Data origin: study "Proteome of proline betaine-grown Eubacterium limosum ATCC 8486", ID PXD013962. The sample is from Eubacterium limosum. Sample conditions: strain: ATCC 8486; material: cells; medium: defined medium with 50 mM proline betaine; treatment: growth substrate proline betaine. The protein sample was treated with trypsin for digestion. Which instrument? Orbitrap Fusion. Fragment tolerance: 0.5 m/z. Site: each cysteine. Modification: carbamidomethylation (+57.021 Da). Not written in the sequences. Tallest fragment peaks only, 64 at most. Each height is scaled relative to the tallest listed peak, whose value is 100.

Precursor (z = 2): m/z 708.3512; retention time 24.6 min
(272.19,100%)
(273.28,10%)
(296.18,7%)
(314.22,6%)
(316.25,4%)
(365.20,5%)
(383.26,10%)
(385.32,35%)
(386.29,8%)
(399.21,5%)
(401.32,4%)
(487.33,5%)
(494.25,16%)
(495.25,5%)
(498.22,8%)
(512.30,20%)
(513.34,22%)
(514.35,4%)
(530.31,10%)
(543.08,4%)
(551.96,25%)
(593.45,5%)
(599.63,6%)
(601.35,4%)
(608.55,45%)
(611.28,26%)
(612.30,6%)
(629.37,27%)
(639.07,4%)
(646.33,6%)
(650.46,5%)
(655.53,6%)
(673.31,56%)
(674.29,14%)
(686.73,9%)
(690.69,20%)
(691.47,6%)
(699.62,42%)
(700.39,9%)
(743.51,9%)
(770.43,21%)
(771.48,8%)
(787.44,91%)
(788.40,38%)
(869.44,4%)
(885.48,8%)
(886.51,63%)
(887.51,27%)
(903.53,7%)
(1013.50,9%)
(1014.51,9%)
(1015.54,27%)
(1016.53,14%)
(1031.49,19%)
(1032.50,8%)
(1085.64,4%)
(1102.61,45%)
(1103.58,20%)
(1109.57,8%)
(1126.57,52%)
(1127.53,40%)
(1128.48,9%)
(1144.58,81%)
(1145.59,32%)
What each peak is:
272.19,y2
787.44,y6
1144.58,b10
886.51,y7
673.31,y5
1126.57,b10-H2O
608.55,y10++
1102.61,y9
699.62,p-H2O++
1127.53,b10-H2O iso1
788.40,y6 iso1
385.32,y3
1145.59,b10 iso1
887.51,y7 iso1
1015.54,y8
629.37,b6
611.28,b6-H2O
551.96,y9++
513.34,y4
770.43,y6-NH3
1103.58,y9 iso1
512.30,b5-H2O
1031.49,b9
674.29,y5 iso1
1016.53,y8 iso1
530.31,b5
383.26,b4-H2O
1013.50,b9-H2O
743.51,b7
386.29,y3 iso1
771.48,y6-NH3 iso1
885.48,b8-H2O
1032.50,b9 iso1
903.53,b8
296.18,b3-H2O
612.30,b6-H2O iso1
655.53,y5-H2O
314.22,b3
401.32,b4
601.35,a6
869.44,y7-NH3
514.35,y4 iso1
1085.64,y9-NH3
Leading candidate: EALSEVNCQLPR
Certainty: 99%
Calculated mass: 1414.6875 Da
Precursor error: +0.3 ppm
Intensity explained: 88%
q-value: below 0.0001
Precursor neutral mass: 1414.688 Da